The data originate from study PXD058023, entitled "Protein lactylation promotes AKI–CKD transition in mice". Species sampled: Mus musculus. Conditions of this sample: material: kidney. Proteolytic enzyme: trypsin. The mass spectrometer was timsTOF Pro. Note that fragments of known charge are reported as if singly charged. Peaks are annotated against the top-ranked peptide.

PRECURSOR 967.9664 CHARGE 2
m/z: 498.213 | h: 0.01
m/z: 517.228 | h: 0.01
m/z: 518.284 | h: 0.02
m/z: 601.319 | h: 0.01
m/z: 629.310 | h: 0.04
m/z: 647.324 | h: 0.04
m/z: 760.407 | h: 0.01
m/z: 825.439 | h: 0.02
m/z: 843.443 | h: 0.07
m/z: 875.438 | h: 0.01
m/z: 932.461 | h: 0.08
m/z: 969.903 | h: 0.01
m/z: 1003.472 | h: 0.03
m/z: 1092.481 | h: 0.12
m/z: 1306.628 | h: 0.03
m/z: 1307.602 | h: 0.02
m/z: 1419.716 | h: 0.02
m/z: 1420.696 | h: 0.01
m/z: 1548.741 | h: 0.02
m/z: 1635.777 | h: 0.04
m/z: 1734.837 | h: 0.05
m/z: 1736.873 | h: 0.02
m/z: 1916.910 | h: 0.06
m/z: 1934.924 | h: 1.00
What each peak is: {"518.284": "y4", "647.324": "y5", "760.407": "y6", "875.438": "y7", "932.461": "y8", "1092.481": "y9", "1306.628": "y10", "1419.716": "y11", "1548.741": "y12", "1635.777": "y13", "1734.837": "y14", "629.310": "b6", "843.443": "b7", "1003.472": "b8", "498.213": "b5-H2O", "825.439": "b7-H2O", "601.319": "a6", "1934.924": "prec"}
ID: AEVSELK(hib)C(cam)GDLEEELK [0.90]
Calculated mass: 1933.9190 Da; Intensity explained: 92%; Bonds covered: 11 of 15; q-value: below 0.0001; Species: Mus musculus; Observed mass: 1933.918 Da